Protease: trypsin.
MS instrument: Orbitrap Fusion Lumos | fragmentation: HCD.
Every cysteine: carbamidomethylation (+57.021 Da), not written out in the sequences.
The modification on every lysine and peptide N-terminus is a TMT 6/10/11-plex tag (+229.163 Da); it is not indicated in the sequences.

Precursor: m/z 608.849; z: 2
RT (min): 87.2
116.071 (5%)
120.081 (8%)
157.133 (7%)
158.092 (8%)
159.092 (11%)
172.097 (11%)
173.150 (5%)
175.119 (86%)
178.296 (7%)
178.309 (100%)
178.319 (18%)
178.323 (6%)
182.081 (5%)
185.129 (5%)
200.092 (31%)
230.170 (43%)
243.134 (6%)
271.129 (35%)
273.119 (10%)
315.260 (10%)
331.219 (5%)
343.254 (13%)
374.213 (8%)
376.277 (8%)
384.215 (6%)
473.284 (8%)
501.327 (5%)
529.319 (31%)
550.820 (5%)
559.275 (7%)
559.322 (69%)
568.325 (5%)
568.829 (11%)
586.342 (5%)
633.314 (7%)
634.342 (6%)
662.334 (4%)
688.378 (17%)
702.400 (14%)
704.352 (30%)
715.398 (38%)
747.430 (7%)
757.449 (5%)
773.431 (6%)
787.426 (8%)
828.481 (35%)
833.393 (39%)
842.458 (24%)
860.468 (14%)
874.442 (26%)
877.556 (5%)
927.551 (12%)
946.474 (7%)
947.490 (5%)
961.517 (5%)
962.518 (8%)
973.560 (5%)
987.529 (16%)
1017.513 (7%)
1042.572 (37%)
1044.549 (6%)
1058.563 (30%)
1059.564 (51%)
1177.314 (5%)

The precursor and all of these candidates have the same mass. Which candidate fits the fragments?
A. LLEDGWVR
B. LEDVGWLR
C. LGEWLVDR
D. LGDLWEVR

Answer: C
The counts of b and y ions that match are 4 for A, 4 for B, 9 for C and 5 for D.

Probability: 95%
Annotated peaks: 175.119 = y1, 688.378 = y5, 874.442 = y7, 343.254 = b1, 529.319 = b3, 715.398 = b4, 828.481 = b5, 927.551 = b6, 1042.572 = b7, 158.092 = y1-NH3, 273.119 = y2-NH3, 315.260 = a1, 501.327 = a3, 159.092 = immonium W, 230.170 = intact tag